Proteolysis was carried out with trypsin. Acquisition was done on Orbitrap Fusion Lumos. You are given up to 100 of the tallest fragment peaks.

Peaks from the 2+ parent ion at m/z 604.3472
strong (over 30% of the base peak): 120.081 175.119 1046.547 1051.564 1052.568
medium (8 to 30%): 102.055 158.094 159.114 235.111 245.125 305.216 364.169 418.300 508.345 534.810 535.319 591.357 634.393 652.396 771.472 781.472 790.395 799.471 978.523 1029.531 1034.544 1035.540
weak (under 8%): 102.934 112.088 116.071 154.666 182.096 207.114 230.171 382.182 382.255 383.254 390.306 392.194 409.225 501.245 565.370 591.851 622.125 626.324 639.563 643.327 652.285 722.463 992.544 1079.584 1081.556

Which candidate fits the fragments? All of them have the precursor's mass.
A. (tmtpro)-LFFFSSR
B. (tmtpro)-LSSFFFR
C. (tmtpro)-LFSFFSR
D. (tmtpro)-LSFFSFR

Selected: C, (tmtpro)-LFSFFSR.

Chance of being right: 95%
Peak annotations:
ion	m/z
imm(R-NH3)	112.088
imm(F)	120.081
y_1-NH3	158.094
y_1	175.119
y_2-NH3	245.125
whole tag	305.216
a_1	390.306
y_3-NH3	392.194
y_3	409.225
b_1	418.300
b_2	565.370
b_3-H2O	634.393
y_5	643.327
b_3	652.396
a_4	771.472
b_4-H2O	781.472
y_6	790.395
b_4	799.471